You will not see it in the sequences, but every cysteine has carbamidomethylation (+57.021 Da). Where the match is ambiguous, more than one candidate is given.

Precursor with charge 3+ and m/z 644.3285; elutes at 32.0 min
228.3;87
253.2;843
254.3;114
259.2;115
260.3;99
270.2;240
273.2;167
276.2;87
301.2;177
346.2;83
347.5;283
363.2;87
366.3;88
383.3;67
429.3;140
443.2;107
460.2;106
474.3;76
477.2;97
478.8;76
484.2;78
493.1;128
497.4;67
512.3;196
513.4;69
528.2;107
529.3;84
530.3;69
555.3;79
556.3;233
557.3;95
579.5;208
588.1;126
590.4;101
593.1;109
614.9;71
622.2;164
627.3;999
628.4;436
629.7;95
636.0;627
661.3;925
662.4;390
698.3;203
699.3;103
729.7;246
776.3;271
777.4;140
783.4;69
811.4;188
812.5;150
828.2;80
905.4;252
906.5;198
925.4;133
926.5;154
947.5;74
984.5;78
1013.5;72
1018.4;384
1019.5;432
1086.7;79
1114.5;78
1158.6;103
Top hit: HYAALHYQAEGTDLTIK
Estimated confidence: 99%
Modifications: none; Formula: C87H131N23O27; Monoisotopic mass: 1929.9585 Da; Mass error: +2.7 ppm; Bonds covered: 6 of 16; From protein: Aminopeptidase AmpS (ampS, P39762); Residues: 206-222; Residues whose order the peaks leave open: H1-Y2, Y7-Q8, A9-D13, L14-K17
Interpreted peaks: y9 947.5, b2 301.2, b4 443.2, b5 556.3, b6++ 347.5, b8 984.5, b8++ 493.1, b13++ 729.7, a2 273.2, b9++ or a5 528.2, b5 iso1 557.3

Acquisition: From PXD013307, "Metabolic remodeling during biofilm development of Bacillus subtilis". Sample: Bacillus subtilis subsp. subtilis NCIB 3610 = ATCC 6051 = DSM 10. Conditions of this sample: strain: NCIB 3610; material: pellicle biofilm cells; time: 28 h. The peptides come from proteins digested with trypsin. MS2 fragmentation method: HCD. The fragment scans are low resolution (about ±0.5 m/z).